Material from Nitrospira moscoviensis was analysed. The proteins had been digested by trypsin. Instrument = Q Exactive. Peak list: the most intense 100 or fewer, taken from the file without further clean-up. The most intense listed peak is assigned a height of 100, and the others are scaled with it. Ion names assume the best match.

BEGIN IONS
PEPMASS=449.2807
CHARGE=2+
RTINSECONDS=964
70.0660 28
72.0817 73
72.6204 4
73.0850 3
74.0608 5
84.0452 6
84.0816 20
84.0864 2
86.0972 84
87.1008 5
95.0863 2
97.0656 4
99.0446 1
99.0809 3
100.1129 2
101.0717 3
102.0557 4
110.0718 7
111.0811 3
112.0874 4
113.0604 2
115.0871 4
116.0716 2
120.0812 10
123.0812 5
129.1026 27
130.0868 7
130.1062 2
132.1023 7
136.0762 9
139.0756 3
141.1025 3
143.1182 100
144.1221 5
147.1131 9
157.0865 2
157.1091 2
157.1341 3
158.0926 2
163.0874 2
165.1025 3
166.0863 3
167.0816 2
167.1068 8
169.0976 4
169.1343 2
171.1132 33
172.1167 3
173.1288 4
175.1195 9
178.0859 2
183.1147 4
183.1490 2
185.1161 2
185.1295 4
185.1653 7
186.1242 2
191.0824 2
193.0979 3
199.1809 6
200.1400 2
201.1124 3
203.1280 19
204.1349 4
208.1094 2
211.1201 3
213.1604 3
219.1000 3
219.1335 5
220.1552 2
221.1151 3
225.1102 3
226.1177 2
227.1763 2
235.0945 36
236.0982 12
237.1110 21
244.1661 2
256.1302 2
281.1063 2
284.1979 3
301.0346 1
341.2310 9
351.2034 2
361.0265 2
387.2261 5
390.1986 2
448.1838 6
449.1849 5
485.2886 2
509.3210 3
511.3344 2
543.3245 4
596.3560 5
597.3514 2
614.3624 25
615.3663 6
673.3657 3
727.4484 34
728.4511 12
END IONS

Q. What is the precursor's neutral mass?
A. Taking the proton mass 1.00728 off the m/z and then multiplying by 2 gives 896.547 Da.

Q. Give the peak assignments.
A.
- 70.0660: P immonium
- 72.0817: V immonium
- 73.0850: V immonium iso1
- 86.0972: L/I immonium
- 87.1008: L/I immonium iso1
- 112.0874: R-NH3 immonium
- 132.1023: y1
- 141.1025: int PA-CO
- 143.1182: a2
- 144.1221: a2 iso1
- 157.1341: int LA-CO
- 169.0976: int PA
- 171.1132: b2
- 172.1167: b2 iso1
- 185.1295: int LA
- 185.1653: int VL-CO
- 213.1604: int VL
- 219.1335: y2
- 256.1302: int PAS
- 284.1979: b3
- 341.2310: int LAR
- 387.2261: y4
- 511.3344: b5
- 543.3245: y5
- 596.3560: y6-H2O
- 614.3624: y6
- 615.3663: y6 iso1
- 727.4484: y7
- 728.4511: y7 iso1

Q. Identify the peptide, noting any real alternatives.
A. AVLARPASI, firm, 98%

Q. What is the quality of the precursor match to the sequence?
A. We calculate m/z 449.2795, so the error is +2.8 ppm.

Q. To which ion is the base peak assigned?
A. The signal at m/z 143.1182 corresponds to a2, namely the first 2 residues (AV), charge 1+, minus CO.

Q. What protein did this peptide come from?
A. UDP-glucuronate decarboxylase (Uxs, A0A0K2GFL2), residues 331 to 339.